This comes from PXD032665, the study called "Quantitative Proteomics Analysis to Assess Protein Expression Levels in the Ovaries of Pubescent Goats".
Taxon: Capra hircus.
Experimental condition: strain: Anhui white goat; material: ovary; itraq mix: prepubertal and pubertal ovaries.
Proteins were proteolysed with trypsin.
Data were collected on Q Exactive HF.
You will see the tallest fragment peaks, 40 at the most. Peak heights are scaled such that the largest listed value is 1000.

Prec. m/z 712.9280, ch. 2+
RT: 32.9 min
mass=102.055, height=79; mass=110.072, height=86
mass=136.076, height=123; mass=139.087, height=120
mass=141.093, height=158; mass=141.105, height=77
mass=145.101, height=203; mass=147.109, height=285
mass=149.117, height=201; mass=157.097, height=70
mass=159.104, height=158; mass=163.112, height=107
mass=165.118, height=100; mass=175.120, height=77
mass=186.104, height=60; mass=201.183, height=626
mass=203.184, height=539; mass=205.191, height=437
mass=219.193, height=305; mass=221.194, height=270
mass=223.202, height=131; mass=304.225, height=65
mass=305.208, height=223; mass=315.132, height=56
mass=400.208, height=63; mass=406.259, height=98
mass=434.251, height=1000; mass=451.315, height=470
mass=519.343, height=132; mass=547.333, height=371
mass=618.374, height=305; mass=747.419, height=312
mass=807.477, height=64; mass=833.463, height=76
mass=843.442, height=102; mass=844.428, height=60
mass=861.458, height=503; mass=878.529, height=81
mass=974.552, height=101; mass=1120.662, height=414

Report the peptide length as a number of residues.
7 residues long.

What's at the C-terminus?
Lysine, symbol K.

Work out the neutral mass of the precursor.
Taking the proton mass 1.00728 off the m/z and then multiplying by 2 gives 1423.841 Da.

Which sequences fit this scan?
[iTRAQ8plex]-ELAENIK[iTRAQ8plex] (confident)

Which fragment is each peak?
y1: 451.315
y4: 807.477
y5: 878.529
b1: 434.251
b2: 547.333
b3: 618.374
b4: 747.419
b5: 861.458
b6: 974.552
b5-18: 843.442
b5-17: 844.428
a1: 406.259
a2: 519.343
a5: 833.463
immonium E: 102.055